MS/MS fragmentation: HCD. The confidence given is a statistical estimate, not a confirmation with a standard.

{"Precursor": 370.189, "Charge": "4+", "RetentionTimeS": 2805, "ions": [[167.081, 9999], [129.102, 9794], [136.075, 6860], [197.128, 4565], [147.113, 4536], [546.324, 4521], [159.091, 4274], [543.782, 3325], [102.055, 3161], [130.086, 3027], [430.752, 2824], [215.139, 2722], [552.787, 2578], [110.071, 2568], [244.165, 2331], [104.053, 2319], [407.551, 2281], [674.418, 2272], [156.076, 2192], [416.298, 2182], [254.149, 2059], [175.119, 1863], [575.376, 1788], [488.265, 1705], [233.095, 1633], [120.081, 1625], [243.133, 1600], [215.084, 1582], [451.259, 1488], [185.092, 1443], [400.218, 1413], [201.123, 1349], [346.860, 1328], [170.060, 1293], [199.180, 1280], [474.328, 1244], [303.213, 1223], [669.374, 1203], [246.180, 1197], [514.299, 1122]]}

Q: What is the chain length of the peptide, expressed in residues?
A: Length: 12 residues.

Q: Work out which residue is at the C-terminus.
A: K = lysine.

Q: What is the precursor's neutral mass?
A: From (m/z − 1.00728) × 4 we get 1476.727 Da.

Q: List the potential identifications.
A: IEMEDWKGDKVK
Match probability: 99%
Competing matches: nothing close

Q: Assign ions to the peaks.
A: y1 (147.113); y2 (246.180); y5 (546.324); y6 (674.418); y7^2 (430.752); y8^2 (488.265); y9^2 (552.787); b2 (243.133); y1-18 (129.102); y1-17 (130.086); y9-18^2 (543.782); a2 (215.139); internal GDKV (400.218); E immonium (102.055); M immonium (104.053); W immonium (159.091)

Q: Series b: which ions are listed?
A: b2.